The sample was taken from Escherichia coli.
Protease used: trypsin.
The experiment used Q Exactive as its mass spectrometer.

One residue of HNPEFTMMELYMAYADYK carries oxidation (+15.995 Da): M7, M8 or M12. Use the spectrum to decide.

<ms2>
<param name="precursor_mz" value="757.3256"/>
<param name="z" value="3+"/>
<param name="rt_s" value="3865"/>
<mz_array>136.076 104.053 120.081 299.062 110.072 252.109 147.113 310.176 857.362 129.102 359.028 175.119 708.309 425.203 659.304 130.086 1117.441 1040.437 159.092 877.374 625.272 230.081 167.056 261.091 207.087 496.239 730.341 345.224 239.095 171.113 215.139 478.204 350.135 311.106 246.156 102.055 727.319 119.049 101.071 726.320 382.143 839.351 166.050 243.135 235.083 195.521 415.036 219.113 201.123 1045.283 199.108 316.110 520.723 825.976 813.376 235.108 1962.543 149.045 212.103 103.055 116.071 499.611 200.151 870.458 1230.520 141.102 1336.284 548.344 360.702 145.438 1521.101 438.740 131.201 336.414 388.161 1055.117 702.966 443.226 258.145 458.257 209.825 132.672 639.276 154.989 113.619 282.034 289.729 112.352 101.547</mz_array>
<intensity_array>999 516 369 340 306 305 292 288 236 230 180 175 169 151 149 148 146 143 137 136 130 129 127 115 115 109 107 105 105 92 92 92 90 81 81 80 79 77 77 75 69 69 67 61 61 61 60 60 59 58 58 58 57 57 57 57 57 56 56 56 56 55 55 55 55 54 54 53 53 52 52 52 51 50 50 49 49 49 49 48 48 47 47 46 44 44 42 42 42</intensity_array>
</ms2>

The modified site is M12, giving HNPEFTMMELYM(ox)AYADYK. The assignment to M12 agrees with y7 at 877.374, y8 at 1040.437 and b9 at 1117.441, while the assignment to M8 does not. The signal assigned to b7 at 857.362, y8 at 1040.437 and b9 at 1117.441 is compatible with M12 and not with M7.

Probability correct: 0.99
Peak labels: 136.08 [Y immonium] | 104.05 [M immonium] | 120.08 [F immonium] | 110.07 [H immonium] | 252.11 [b2] | 147.11 [y1] | 310.18 [y2] | 857.36 [b7] | 129.10 [y1-H2O] | 708.31 [b6-H2O] | 425.20 [y3] | 659.30 [y5] | 130.09 [y1-NH3] | 1117.44 [b9] | 1040.44 [y8] | 877.37 [y7] | 625.27 [b5] | 261.09 [ME internal] | 496.24 [y4] | 730.34 [y6] | 215.14 [EL-CO internal] | 478.20 [b4] | 350.14 [YAD internal] | 311.11 [YM(ox) internal] | 102.06 [E immonium] | 726.32 [b6] | 382.14 [YM(ox)A internal] | 839.35 [b7-H2O] | 243.14 [EL internal] | 235.08 [b2-NH3] | 520.72 [y8 2+] | 813.38 [y7-CH4SO] | 235.11 [AY internal] | 212.10 [NP internal] | 1230.52 [b10]